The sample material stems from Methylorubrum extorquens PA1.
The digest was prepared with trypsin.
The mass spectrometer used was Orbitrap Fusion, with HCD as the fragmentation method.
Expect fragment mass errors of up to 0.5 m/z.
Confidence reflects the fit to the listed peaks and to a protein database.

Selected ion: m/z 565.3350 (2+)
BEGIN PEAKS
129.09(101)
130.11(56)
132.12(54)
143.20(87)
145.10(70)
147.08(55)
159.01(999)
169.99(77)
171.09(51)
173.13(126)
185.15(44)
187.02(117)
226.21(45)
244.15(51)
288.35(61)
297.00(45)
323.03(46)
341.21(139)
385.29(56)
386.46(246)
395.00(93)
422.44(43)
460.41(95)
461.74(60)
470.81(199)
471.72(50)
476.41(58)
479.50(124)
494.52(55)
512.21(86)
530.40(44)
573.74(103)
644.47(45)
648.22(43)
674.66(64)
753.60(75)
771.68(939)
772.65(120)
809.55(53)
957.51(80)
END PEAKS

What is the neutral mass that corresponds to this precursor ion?
M = (m/z − 1.00728) × 2 = 1128.655 Da.

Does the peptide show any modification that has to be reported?
None to report.

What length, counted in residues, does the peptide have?
It has 10 residues.

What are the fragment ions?
147.08 y1, 460.41 y4, 573.74 y5, 674.66 y6, 771.68 y7, 386.46 y7++, 957.51 y8, 479.50 y8++, 173.13 b2, 129.09 y1-H2O, 753.60 y7-H2O, 341.21 b3-H2O, 145.10 a2, 159.01 immonium W, 772.65 y7 isotope

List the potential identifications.
ATWPTLSLLK
Match confidence: 0.99

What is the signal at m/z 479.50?
The ion observed at m/z 479.50 is y8++. It represents the last 8 residues (WPTLSLLK), charge 2+.